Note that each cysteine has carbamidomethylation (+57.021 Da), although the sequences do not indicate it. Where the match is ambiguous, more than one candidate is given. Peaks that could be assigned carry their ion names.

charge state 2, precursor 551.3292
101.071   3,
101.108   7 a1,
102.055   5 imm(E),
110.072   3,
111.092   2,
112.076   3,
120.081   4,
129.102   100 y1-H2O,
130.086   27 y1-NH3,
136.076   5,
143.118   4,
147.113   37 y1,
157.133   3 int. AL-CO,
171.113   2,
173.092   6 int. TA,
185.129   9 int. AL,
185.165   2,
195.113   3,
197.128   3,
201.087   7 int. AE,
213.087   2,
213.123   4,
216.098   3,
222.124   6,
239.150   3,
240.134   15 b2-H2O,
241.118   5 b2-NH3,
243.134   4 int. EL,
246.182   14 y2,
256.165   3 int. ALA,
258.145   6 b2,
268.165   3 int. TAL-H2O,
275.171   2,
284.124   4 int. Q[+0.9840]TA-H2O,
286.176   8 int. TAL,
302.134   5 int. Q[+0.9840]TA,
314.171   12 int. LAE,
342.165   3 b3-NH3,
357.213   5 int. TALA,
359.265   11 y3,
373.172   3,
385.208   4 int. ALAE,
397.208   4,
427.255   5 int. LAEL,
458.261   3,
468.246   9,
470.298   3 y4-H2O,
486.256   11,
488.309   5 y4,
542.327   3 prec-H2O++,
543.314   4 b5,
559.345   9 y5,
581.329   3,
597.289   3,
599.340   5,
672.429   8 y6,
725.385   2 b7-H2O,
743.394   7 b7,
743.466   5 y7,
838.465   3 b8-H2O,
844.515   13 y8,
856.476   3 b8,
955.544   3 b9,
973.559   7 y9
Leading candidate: KQ[+0.9840]TALAELVK
Conf.: firm, 99%
Calculated monoisotopic mass: 1100.6441 Da
Explained intensity: 80%
Bond coverage: 9 of 9
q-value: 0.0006
Protein match: Albumin (Alb, P02770)
Residues: 549-558
Measured neutral mass: 1100.644 Da
Residues whose order the peaks leave open: none

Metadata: Derived from Rattus norvegicus. Recorded for this sample: method: nanoLC-MS/MS, data-dependent acquisition, label-free. Proteins were subjected to digestion with trypsin.